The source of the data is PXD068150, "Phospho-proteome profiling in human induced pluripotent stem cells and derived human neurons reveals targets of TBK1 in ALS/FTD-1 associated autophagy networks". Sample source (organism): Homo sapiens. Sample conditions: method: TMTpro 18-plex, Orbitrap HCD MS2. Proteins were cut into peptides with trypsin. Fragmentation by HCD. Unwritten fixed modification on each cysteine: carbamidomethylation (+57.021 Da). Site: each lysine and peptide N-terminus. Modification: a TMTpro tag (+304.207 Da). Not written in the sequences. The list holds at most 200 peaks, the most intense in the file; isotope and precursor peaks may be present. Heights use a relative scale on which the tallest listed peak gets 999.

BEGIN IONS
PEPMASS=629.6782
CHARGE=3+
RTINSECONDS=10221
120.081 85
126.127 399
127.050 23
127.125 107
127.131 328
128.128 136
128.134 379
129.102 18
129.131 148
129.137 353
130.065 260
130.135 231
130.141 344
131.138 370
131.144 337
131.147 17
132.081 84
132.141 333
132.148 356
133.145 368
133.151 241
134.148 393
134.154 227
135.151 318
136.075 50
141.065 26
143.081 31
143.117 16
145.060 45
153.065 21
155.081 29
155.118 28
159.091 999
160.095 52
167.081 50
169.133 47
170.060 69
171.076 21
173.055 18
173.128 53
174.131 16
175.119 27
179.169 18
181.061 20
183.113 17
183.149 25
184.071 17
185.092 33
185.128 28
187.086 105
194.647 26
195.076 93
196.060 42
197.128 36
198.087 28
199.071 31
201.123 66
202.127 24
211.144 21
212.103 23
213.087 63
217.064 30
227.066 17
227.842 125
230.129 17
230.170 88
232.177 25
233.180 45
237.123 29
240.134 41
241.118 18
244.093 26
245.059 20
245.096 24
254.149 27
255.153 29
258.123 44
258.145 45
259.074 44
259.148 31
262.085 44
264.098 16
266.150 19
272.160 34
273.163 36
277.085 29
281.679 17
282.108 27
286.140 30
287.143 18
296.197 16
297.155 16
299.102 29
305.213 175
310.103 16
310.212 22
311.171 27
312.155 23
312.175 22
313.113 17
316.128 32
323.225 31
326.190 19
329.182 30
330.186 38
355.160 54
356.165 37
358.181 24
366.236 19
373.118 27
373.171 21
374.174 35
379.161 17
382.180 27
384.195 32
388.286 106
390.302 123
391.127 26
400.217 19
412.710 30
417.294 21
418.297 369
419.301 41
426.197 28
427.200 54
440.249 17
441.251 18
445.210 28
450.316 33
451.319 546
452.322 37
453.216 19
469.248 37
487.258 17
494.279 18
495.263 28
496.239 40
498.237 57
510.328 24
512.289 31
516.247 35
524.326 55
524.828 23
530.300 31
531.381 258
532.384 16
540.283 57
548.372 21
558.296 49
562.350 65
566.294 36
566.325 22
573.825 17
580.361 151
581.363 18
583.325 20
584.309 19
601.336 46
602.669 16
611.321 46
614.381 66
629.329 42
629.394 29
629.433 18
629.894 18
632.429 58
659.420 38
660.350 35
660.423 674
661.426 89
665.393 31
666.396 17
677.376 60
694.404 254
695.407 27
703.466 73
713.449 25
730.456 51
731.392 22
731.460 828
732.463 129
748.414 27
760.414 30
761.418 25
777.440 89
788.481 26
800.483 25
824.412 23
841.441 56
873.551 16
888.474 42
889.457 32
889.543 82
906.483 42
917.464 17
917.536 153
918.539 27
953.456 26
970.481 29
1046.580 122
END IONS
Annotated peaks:
- reporter, 126.127
- reporter, 127.125
- reporter, 127.131
- reporter, 128.128
- reporter, 128.134
- reporter, 129.131
- reporter, 129.137
- reporter, 130.135
- reporter, 130.141
- reporter, 131.138
- reporter, 131.144
- reporter, 131.147
- reporter, 132.141
- reporter, 132.148
- reporter, 133.145
- reporter, 133.151
- reporter, 134.148
- reporter, 134.154
- reporter, 135.151
- imm W, 159.091
- imm W iso1, 160.095
- int(AW-CO), 230.129
- int(NE), 244.093
- int(AW), 258.123
- int(EM[+15.9949]-H2O), 259.074
- int(M[+15.9949]N), 262.085
- int(EM[+15.9949]), 277.085
- y2-H2O 2+, 281.679
- tag ion, 305.213
- int(WE), 316.128
- int(EM[+15.9949]N-H2O), 373.118
- a1, 390.302
- int(EM[+15.9949]N), 391.127
- y4-NH3 2+, 412.710
- b1, 418.297
- b1 iso1, 419.301
- y1, 451.319
- y1 iso1, 452.322
- b2, 531.381
- b2 iso1, 532.384
- y2-H2O, 562.350
- y2, 580.361
- y2 iso1, 581.363
- a3, 632.429
- b3, 660.423
- b3 iso1, 661.426
- y3-NH3, 677.376
- y3, 694.404
- y3 iso1, 695.407
- a4, 703.466
- b4-H2O, 713.449
- b4, 731.460
- b4 iso1, 732.463
- y4-CH4SO, 777.440
- y4-NH3, 824.412
- y4, 841.441
- a5, 889.543
- y5-CH4SO, 906.483
- b5, 917.536
- b5 iso1, 918.539
- y5-NH3, 953.456
- y5, 970.481
- b6, 1046.580
Suggested sequence: ILEAWEM[+15.9949]NEK 99%
Mods: oxidation on M7 | Elemental formula: C72[13C]14H137N15[15N]4O25S | Theoretical neutral mass: 1886.0105 Da | Precursor error: +1.2 ppm | Explained intensity: 71% | Bond coverage: 9 of 9 | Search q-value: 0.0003 | From protein: Serine/threonine-protein phosphatase 6 regulatory subunit 3 (PPP6R3, Q5H9R7) | Taxon: Homo sapiens | Observed mass: 1886.013 Da